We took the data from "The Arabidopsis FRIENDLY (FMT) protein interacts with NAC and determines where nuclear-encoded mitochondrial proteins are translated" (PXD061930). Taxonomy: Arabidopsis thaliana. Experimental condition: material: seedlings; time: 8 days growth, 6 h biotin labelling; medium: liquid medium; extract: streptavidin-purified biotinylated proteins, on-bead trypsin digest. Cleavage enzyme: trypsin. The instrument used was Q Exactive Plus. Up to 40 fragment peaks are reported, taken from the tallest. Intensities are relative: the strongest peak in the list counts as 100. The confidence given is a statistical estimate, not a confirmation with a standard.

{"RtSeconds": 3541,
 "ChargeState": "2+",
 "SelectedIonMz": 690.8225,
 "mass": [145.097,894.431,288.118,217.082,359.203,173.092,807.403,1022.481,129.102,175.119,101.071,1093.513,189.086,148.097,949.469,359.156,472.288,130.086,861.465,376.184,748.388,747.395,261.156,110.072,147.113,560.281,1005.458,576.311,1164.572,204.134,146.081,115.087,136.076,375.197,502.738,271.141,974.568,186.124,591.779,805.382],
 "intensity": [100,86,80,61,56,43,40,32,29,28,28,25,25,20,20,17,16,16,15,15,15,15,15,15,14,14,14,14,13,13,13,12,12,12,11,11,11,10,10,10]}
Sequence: SEAAQSN[+0.9840]GYLPSR, 90%
Modifications: deamidation on N7
Monoisotopic mass: 1379.6317 Da
Precursor mass error: -0.9 ppm
Share of listed intensity explained: 53%
Bonds covered: 8 of 12
Precursor neutral mass: 1379.630 Da
Order taken from the database: S1-E2, N7-Y9, P11-S12
Interpreted peaks: y1 at 175.119 | y3 at 359.203 | y4 at 472.288 | y7 at 807.403 | y8 at 894.431 | y9 at 1022.481 | y11 at 1164.572 | b2 at 217.082 | b3 at 288.118 | b4 at 359.156 | y9-NH3 at 1005.458 | y9-H2O²⁺ at 502.738 | a2 at 189.086 | int AAQ at 271.141 | Imm-Q at 101.071 | Imm-Y at 136.076